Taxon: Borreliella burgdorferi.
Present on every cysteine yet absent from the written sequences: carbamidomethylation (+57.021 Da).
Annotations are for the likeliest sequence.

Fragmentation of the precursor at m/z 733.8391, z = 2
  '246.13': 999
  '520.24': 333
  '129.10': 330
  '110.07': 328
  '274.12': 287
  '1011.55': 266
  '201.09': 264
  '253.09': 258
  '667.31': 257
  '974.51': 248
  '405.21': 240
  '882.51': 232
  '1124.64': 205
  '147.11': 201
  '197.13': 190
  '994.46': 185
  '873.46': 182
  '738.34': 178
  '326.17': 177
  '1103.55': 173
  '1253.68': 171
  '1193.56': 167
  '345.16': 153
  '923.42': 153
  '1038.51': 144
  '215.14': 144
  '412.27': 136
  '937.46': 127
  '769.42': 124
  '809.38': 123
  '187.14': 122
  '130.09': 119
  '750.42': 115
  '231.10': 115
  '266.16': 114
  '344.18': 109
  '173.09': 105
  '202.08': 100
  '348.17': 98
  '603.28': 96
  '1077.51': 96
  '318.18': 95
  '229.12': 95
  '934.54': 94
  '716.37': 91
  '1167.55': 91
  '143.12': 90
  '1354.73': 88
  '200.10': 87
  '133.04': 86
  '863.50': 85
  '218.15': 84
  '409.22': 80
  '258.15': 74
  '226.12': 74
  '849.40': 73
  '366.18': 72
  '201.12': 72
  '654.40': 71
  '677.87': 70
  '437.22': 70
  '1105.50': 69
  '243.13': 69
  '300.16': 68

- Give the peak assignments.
  147.11 [y1 +K]; 318.18 [y3 +NG]; 405.21 [y4 +S]; 520.24 [y5 +N[+0.9840]]; 667.31 [y6 +F]; 738.34 [y7 +A]; 809.38 [y8 +A]; 923.42 [y9 +N]; 994.46 [y10 +A]; 1193.56 [y12 +AQ]; 274.12 [b2 +CI]; 345.16 [b3 +A]; 129.10 [y1-H2O]; 130.09 [y1-NH3]; 1105.50 [y11-NH3]; 133.04 [a1]; 246.13 [a2]

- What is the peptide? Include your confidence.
    CIAQANAAFN[+0.9840]SNGK	high, 98%